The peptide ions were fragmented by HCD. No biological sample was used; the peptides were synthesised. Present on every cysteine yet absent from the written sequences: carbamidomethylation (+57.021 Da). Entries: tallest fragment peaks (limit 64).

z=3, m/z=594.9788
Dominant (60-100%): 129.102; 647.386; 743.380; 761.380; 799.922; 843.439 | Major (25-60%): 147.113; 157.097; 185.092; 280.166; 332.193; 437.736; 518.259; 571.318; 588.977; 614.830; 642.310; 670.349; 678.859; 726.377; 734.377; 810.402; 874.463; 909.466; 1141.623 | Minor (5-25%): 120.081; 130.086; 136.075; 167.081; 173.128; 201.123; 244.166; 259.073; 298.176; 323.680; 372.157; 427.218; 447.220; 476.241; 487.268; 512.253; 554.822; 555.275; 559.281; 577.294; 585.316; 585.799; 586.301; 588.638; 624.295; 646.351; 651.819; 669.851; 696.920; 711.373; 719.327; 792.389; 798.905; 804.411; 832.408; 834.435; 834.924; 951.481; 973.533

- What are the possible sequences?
  PSLEQSPAVLDKADGQK
Confidence in the match: firm, 99%

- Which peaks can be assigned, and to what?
  y1-18 = 129.10 | y1-17 = 130.09 | y1 = 147.11 | a2 = 157.10 | b2-18 = 167.08 | int. SL-28 = 173.13 | b2 = 185.09 | int. SL = 201.12 | b3-18 = 280.17 | b3 = 298.18 | y6^2 = 323.68 | y3 = 332.19 | b4 = 427.22 | y8^2 = 437.74 | y4 = 447.22 | y9^2 = 487.27 | y5 = 518.26 | b5 = 555.28 | y11^2 = 571.32 | precursor-18^3 = 588.98 | y12^2 = 614.83 | b6-18 = 624.30 | b6 = 642.31 | y6 = 646.35 | y13-18^2 = 669.85 | y13-17^2 = 670.35 | y13^2 = 678.86 | b14^2 = 726.38 | y14-18^2 = 734.38 | y14^2 = 743.38 | y7 = 761.38 | b8-18 = 792.39 | y15^2 = 799.92 | b8 = 810.40 | y16-18^2 = 834.44 | y16-17^2 = 834.92 | y16^2 = 843.44 | y8 = 874.46 | b9 = 909.47 | y9 = 973.53 | y11 = 1141.62

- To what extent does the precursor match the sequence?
  Against the calculated m/z of 594.9793, the error is -0.8 ppm.